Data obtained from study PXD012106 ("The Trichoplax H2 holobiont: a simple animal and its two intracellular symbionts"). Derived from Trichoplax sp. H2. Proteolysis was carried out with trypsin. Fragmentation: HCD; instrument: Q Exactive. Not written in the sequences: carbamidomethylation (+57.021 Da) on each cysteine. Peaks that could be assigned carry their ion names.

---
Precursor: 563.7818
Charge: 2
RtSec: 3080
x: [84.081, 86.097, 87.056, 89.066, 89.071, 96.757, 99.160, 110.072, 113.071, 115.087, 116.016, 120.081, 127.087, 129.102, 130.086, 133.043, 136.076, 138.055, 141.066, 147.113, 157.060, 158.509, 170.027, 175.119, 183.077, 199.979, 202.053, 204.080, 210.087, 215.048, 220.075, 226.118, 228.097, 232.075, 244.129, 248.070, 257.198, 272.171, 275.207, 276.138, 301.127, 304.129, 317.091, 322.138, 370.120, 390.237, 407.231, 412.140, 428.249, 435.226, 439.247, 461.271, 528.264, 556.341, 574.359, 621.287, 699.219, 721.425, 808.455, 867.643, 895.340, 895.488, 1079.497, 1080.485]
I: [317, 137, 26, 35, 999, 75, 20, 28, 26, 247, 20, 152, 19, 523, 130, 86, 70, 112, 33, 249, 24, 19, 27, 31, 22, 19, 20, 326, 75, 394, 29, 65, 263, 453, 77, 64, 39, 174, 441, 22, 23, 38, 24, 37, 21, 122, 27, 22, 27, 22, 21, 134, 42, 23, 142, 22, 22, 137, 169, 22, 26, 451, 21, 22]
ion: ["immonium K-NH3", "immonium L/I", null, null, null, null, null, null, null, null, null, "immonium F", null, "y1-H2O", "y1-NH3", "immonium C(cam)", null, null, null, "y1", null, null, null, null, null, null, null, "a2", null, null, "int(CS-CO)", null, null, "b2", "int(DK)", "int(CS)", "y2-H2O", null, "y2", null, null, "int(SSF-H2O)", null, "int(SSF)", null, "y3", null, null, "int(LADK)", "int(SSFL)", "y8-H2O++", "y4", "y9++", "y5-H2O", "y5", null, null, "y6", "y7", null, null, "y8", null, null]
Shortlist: {"ACSSFLADKK": 0.99}
Mods: only the fixed ones; Elemental formula: C48H79N13O16S; Mass error: +0.2 ppm; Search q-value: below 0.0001; Protein match: GST N-terminal domain-containing protein (TRIADDRAFT_28706, B3S446); Position in protein: 176-185; Precursor neutral mass: 1125.549 Da; Order taken from the database: none